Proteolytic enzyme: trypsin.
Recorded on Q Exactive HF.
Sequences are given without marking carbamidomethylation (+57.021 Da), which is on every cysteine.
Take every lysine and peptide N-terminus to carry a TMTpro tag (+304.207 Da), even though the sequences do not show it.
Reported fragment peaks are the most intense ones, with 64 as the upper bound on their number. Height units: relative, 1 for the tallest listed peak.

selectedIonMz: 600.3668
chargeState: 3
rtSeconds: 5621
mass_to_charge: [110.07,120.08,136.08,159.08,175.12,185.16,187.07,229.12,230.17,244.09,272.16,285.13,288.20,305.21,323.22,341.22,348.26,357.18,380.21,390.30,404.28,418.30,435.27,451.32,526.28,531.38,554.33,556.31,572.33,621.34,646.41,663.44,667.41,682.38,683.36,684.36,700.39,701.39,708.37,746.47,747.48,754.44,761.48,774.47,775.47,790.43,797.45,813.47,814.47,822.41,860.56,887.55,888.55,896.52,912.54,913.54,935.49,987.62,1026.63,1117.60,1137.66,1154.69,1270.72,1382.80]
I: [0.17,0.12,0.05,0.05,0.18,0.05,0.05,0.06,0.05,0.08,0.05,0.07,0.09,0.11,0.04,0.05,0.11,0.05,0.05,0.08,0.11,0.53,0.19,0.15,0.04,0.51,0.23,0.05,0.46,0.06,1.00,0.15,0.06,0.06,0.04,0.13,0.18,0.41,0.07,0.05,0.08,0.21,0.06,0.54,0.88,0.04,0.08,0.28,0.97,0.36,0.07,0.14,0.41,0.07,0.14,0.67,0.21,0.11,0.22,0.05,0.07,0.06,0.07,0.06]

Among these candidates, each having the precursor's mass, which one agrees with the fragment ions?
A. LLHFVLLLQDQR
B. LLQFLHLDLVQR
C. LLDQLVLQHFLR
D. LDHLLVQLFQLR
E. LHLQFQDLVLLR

Answer C: LLDQLVLQHFLR.

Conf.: secure, 99%
Labelled peaks: y(1) 175.12, y(2) 288.20, y(3) 435.27, y(4) 572.33, y(5) 700.39, y(6) 813.47, y(7) 912.54, b(1) 418.30, b(2) 531.38, b(3) 646.41, b(4) 774.47, b(5) 887.55, y(5)-17 683.36, a(1) 390.30, a(4) 746.47, int. QLV 341.22, int. LDQ 357.18, int. LQHF 526.28, immonium H 110.07, immonium F 120.08, tag ion 305.21